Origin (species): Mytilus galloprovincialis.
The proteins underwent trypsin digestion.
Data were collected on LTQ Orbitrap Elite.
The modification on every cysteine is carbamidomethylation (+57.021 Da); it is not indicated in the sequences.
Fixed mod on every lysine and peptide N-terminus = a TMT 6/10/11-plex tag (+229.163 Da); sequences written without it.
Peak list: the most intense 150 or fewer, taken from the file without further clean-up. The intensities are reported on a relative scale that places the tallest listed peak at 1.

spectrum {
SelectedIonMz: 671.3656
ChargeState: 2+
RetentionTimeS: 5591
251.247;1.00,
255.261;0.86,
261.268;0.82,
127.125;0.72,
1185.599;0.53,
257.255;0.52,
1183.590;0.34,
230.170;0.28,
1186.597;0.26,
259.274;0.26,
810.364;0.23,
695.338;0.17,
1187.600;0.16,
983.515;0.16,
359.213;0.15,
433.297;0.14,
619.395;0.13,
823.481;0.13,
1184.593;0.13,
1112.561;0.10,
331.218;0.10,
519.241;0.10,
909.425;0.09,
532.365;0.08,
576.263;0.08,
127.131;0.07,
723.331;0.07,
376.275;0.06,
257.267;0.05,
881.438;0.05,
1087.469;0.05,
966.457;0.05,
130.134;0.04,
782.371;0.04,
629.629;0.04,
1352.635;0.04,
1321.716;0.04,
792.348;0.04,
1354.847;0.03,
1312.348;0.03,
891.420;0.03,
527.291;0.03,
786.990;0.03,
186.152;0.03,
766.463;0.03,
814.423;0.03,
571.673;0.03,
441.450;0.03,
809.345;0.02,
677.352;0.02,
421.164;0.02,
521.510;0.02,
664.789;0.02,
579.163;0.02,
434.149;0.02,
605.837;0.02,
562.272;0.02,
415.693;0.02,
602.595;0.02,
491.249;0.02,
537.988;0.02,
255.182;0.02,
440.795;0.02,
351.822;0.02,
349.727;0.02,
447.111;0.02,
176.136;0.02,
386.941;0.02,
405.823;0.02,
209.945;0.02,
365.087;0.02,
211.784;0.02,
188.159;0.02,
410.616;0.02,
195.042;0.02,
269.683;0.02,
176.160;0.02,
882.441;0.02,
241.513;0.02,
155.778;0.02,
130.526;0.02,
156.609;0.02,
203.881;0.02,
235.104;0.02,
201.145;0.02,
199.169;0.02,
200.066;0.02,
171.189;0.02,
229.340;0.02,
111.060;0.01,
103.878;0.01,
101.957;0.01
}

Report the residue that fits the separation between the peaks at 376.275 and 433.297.
Subtraction gives 57.022, which matches the residue mass of glycine (G) (57.021).

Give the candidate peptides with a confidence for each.
ECGFSVGK (0.99)

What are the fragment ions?
127.13 tag reporter, 127.13 tag reporter, 130.13 tag reporter, 230.17 intact tag, 331.22 a1, 359.21 b1, 376.28 y1, 433.30 y2, 491.25 a2, 519.24 b2, 532.37 y3, 576.26 b3, 619.40 y4, 695.34 a4, 723.33 b4, 766.46 y5, 782.37 a5, 792.35 b5-18, 810.36 b5, 823.48 y6, 881.44 a6, 882.44 a6 isotope, 891.42 b6-18, 909.43 b6, 966.46 b7, 983.52 y7

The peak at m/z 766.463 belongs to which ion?
mz=766.463; ion=y5; description=the last 5 residues (FSVGK), charge 1+

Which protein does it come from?
Glutathione S-transferase sigma 2 (J7IEQ6), residues 145 to 152 (other genes whose proteins hold it: 1).

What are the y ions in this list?
y1, y2, y3, y4, y5, y6 and y7.